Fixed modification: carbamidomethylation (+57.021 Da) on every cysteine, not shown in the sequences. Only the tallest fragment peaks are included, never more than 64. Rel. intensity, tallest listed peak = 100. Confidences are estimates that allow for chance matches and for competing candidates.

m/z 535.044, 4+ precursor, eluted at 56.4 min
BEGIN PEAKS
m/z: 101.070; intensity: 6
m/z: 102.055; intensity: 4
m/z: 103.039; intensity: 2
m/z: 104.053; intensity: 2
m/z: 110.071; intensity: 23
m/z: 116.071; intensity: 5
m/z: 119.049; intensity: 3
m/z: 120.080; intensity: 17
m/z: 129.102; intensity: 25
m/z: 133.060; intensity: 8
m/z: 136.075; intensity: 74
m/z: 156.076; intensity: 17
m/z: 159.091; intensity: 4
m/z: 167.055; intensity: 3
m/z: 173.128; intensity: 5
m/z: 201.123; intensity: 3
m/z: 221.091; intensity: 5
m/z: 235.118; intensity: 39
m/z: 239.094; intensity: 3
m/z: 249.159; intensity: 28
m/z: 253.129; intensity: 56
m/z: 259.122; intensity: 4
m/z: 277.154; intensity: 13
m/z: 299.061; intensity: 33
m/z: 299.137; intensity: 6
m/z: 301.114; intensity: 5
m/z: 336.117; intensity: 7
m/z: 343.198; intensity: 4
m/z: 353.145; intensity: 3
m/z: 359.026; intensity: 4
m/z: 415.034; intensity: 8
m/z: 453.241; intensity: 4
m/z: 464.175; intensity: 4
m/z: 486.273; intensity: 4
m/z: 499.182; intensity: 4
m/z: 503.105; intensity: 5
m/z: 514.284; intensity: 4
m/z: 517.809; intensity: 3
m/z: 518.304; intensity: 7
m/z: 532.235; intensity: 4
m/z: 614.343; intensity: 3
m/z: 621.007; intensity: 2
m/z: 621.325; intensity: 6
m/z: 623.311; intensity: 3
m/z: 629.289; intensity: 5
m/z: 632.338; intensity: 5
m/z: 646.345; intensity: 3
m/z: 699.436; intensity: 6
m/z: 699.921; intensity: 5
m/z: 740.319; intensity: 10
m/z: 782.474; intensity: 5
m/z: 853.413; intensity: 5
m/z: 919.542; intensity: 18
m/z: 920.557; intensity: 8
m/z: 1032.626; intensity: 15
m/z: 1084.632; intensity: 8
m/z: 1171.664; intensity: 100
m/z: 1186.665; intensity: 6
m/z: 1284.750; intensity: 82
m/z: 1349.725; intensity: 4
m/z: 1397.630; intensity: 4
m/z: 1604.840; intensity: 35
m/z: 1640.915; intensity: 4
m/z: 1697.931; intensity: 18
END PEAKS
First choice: LYYGDQLLSLNRIVVHPH [99%]
Modified residues: none; Molecular formula: C99H153N27O26; Monoisotopic mass: 2136.1480 Da; Matched intensity: 64%; Precursor neutral mass: 2136.147 Da
Interpreted peaks:
mz,ion
101.070,immonium Q
110.071,immonium H
136.075,immonium Y
156.076,y1
173.128,int. LS-CO
201.123,int. LS
221.091,int. YG
235.118,y2-H2O
249.159,a2
253.129,y2
277.154,b2
301.114,int. GDQ
336.117,int. YGD
464.175,int. YGDQ
486.273,y8^2
499.182,int. YYGD
621.007,y16^3
740.319,b6
853.413,b7
1084.632,y9
1171.664,y10
1284.750,y11
1640.915,y14
1697.931,y15

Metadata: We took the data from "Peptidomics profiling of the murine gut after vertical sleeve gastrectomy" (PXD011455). organism=Mus musculus. Sample conditions: extract: 80% acetonitrile supernatant, HLB solid phase extraction, reduced and alkylated peptides. Undigested sample; no protease applied. Instrument | Q Exactive.